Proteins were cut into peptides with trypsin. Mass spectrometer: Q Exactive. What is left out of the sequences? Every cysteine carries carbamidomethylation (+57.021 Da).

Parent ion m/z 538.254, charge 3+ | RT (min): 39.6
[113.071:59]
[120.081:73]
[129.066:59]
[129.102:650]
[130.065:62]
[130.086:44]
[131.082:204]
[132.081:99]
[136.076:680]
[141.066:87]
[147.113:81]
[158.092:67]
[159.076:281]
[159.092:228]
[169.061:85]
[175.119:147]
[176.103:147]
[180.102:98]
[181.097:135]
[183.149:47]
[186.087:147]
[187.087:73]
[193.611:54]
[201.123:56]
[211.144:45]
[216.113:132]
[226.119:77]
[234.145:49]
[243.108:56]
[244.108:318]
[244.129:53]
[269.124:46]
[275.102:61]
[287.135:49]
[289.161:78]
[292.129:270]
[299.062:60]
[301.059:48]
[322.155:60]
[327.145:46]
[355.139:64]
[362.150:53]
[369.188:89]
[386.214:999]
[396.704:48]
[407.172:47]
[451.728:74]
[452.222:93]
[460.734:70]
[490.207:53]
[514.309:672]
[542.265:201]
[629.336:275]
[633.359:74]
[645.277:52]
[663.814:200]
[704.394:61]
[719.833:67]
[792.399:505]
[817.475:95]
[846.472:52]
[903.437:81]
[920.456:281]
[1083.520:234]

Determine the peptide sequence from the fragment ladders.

Precursor record: m/z 538.254 | charge 3+ | neutral mass 1611.740 Da.

y ladder (C-terminus first), start = water + proton (19.018):
y1 175.119: +156.101 = R
y? 289.161: +114.042 = tentatively N, or G + G
y? 386.214: +97.053 = P
y? 514.309: +128.095 = K
y? 629.336: +115.027 = D
y? 792.399: +163.063 = Y
y? 920.456: +128.057 = Q
y? 1083.520: +163.064 = Y
The gap from the last y ion to the whole peptide (MH+) is 529.23, which corresponds to residues not identified by this step

b series from the N-terminal end, starting value H+ (1.007):
b2 159.076: +158.069 = possibly A + S, or G + T
b3 287.135: +128.059 = Q

From b 287.135, y 1083.520 and the neutral mass: 243.10 = possibly D + Q, or E + N, or G + W

From these steps alone: [158.069 Da]Q[243.10 Da]YQYDKP[114.042 Da]R.

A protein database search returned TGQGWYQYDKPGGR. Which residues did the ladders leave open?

Gap 158.069 -> TG (158.069)
Gap 243.10 -> GW (243.101)
Gap 114.042 -> GG (114.043)
Calculated mass 1611.743 Da; observed 1611.740 Da.

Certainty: 99%
Peak labels:
| m/z | ion |
|---|---|
| 131.082 | a(2) |
| 136.076 | Y immonium |
| 141.066 | b(2)-H2O |
| 158.092 | y(1)-NH3 |
| 159.076 | b(2) |
| 159.092 | W immonium |
| 175.119 | y(1) |
| 186.087 | int GQ |
| 193.611 | y(4)^2 |
| 216.113 | int GW-CO |
| 243.108 | int GQG |
| 244.108 | int GW |
| 244.129 | int DK |
| 269.124 | b(3)-H2O |
| 287.135 | b(3) |
| 289.161 | y(3) |
| 292.129 | int YQ |
| 369.188 | y(4)-NH3 |
| 386.214 | y(4) |
| 396.704 | y(7)^2 |
| 407.172 | int GWY |
| 451.728 | y(8)-H2O^2 |
| 452.222 | y(8)-NH3^2 |
| 460.734 | y(8)^2 |
| 514.309 | y(5) |
| 542.265 | y(9)^2 |
| 629.336 | y(6) |
| 663.814 | y(11)^2 |
| 792.399 | y(7) |
| 903.437 | y(8)-NH3 |
| 920.456 | y(8) |
| 1083.520 | y(9) |